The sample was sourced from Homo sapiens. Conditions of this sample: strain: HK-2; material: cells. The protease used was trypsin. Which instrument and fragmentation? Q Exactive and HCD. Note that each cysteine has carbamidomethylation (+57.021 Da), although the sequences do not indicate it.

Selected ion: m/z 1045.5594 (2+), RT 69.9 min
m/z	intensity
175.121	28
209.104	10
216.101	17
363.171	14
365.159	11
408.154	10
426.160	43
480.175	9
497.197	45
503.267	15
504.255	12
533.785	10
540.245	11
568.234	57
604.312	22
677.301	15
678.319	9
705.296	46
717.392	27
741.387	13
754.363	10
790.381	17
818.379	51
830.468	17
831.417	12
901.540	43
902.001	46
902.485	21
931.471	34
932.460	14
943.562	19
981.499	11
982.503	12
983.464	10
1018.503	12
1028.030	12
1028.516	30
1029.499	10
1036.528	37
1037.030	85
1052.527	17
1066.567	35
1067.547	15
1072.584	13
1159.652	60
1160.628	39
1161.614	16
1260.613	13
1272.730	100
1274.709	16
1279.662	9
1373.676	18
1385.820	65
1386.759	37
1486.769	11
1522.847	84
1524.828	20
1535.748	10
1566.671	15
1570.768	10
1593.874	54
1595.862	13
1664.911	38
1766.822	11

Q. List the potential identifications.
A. CQHAAHIISELILTAQER
Confidence in the match: 0.99

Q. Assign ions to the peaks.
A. 175.121 y1, 209.104 int(HA), 408.154 b3-H2O, 426.160 b3, 480.175 b4-NH3, 497.197 b4, 503.267 y4, 568.234 b5, 604.312 y5, 677.301 a6, 705.296 b6, 717.392 y6, 790.381 a7, 818.379 b7, 830.468 y7, 931.471 b8, 943.562 y8, 1018.503 b9, 1036.528 precursor-H2O(2+), 1037.030 precursor-NH3(2+), 1072.584 y9, 1159.652 y10, 1260.613 b11, 1272.730 y11, 1373.676 b12, 1385.820 y12, 1486.769 b13, 1522.847 y13, 1593.874 y14, 1664.911 y15

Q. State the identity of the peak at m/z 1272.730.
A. The identity of the m/z 1272.730 peak is y11: the last 11 residues (ISELILTAQER), charge 1+.

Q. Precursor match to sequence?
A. Calculated m/z 1045.5442 implies an error of +14.5 ppm.